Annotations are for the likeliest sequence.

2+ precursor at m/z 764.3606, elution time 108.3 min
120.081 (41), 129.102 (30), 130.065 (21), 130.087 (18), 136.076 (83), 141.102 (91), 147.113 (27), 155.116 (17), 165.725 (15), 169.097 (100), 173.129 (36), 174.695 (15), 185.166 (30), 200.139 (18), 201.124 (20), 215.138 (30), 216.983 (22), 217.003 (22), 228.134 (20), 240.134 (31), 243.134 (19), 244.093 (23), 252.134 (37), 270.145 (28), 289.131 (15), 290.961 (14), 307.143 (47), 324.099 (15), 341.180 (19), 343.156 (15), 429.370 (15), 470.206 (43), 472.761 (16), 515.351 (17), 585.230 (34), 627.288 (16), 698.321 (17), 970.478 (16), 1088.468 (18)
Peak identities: y1 (147.11), y2 (307.14), y3 (470.21), y4 (585.23), y5 (698.32), y8 (1088.47), b2 (169.10), b3 (240.13), b4 (341.18), y1-H2O (129.10), y1-NH3 (130.09), y2-H2O (289.13), a2 (141.10), internal TV-CO (173.13), internal TV (201.12), internal EN (244.09), internal PAT-H2O (252.13), internal PAT (270.15), internal YC(+57.02) (324.10), immonium F (120.08), immonium Y (136.08)
Peptide candidates:
1) APATVENFLDYC(+57.02)K, 0.99
Mods: carbamidomethylation on C12
Monoisotopic mass: 1526.7075 Da
Precursor error: -0.6 ppm
Bonds covered: 9 of 12
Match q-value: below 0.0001
Protein match: Peptidyl-prolyl cis-trans isomerase (ppiB, B4F1M7)
Residues: 20-32
Observed mass: 1526.707 Da
Stretches of unproven order: A1-P2, E6-F8

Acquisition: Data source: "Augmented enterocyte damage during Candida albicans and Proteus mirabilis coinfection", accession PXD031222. Species in the dataset: Candida albicans and Proteus mirabilis HI4320. The study asks why coinfection of enterocytes with Candida albicans and Proteus mirabilis causes more host cell damage than either microbe alone. For proteomics, P. mirabilis was grown in plain cell culture medium (KBM) or in Candida-conditioned KBM (CCM) for 5 h. Bacterial pellets (proteome) and supernatants (secretome) were analysed to compare hemolysin HpmA abundance. Sample conditions: strain: HI4320; medium: KBM cell culture medium; treatment: none (unconditioned medium); time: 5 h. The proteins had been digested by trypsin. Acquisition was done on Q Exactive HF.